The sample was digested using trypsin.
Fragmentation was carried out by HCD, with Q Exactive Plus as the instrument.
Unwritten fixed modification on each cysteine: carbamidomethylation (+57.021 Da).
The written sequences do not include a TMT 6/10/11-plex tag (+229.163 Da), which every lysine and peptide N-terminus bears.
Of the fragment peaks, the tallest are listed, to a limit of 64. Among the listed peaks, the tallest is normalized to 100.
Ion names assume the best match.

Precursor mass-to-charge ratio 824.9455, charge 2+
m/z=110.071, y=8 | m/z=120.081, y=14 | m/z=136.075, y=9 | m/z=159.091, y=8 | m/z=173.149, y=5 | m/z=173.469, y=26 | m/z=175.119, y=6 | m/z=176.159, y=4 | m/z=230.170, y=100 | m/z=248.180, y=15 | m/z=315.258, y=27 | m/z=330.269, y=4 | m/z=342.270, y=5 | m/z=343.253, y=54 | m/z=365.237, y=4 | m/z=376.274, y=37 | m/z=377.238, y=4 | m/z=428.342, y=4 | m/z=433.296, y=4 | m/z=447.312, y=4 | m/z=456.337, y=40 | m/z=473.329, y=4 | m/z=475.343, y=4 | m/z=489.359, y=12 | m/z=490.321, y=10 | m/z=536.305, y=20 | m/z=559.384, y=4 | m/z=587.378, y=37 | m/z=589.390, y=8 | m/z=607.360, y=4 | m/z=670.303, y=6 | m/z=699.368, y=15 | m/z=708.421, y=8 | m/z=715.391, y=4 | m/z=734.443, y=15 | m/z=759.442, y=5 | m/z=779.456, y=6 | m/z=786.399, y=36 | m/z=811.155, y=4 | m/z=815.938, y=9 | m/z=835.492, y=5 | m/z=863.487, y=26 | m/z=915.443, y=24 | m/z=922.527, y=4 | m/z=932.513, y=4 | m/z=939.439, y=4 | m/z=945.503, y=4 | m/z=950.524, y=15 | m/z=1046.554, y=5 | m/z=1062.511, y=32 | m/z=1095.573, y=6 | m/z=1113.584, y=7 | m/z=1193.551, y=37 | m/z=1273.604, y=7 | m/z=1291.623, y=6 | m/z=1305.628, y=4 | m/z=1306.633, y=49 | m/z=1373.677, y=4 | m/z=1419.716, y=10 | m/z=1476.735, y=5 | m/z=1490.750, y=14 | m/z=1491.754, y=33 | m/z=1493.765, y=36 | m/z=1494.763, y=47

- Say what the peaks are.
  y1	376.274
y2	536.305
y3	699.368
y4	786.399
y5	915.443
y6	1062.511
y7	1193.551
y8	1306.633
b1	343.253
b2	456.337
b3	587.378
b4	734.443
b5	863.487
b6	950.524
b7	1113.584
b8	1273.604
b6-H2O	932.513
b7-H2O	1095.573
a1	315.258
a2	428.342
a3	559.384
a5	835.492
a6	922.527
p-H2O 2+	815.938
imm F	120.081
imm Y	136.075
cleaved tag	230.170

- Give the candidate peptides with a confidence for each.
  - ILMFESYCK (0.99)

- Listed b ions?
  b1, b2, b3, b4, b5, b6, b7 and b8.